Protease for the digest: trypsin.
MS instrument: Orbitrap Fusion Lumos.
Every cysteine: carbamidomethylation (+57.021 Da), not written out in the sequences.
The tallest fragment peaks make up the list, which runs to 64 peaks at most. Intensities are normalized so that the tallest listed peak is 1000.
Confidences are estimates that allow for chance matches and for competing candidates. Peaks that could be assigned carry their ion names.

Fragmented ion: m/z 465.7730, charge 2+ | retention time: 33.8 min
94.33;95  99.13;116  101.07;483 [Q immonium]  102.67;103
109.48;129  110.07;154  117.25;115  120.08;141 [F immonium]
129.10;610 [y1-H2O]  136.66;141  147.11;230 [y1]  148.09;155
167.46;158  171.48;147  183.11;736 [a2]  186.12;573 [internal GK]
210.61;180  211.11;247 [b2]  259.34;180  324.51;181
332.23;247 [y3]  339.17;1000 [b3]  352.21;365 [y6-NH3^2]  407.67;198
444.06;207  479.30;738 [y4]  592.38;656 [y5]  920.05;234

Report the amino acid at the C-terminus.
K (lysine).

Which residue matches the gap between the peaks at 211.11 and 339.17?
The match is glutamine (Q): gap 128.06, residue mass 128.06.

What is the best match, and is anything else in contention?
[Gln->pyro-Glu]-QVQLFGKK [confident]

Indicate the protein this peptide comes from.
L-threonine dehydratase (ilvA, A5FIN1), residues 109 to 116.

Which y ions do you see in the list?
y1, y3, y4 and y5.

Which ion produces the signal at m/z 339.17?
The peak at m/z 339.17 comes from b3, that is, the first 3 residues (QVQ), charge 1+.